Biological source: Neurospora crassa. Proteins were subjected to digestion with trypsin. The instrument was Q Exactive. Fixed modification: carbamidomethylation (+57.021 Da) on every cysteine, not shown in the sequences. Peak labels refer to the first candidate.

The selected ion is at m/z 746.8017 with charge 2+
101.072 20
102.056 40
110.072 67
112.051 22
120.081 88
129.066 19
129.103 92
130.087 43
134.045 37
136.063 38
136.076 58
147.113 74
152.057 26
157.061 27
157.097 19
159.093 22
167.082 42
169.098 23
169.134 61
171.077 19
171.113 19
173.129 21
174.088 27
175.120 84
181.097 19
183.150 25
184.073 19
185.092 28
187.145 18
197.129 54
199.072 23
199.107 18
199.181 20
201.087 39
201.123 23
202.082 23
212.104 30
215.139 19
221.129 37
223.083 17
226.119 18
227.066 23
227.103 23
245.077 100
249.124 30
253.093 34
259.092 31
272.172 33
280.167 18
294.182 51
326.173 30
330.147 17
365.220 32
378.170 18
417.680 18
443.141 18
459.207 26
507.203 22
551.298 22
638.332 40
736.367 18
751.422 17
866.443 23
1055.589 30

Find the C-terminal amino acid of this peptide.
Lysine (K).

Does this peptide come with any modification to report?
Yes. Modification entry: phosphorylation on S3.

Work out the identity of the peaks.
[(147.113, "y(1) +K"), (294.182, "y(2) +F"), (365.220, "y(3) +A"), (551.298, "y(4) +W"), (638.332, "y(5) +S"), (751.422, "y(6) +I"), (866.443, "y(7) +D"), (202.082, "b(2) +NS"), (129.103, "y(1)-18"), (130.087, "y(1)-17"), (184.073, "b(2)-18"), (174.088, "a(2)"), (102.056, "immonium E"), (120.081, "immonium F"), (159.093, "immonium W")]

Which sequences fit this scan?
NSS(ph)EEDISWAFK
Confidence in the match: high, 90%
Other candidates: NS(ph)SEEDISWAFK, very low, 10%
Positional isomers that this scan does not fully resolve.

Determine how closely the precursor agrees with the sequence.
Computed m/z 746.8032, giving -2.0 ppm error.

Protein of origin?
Uncharacterized protein (NCU08709, Q1K8W1), residues 198 to 209.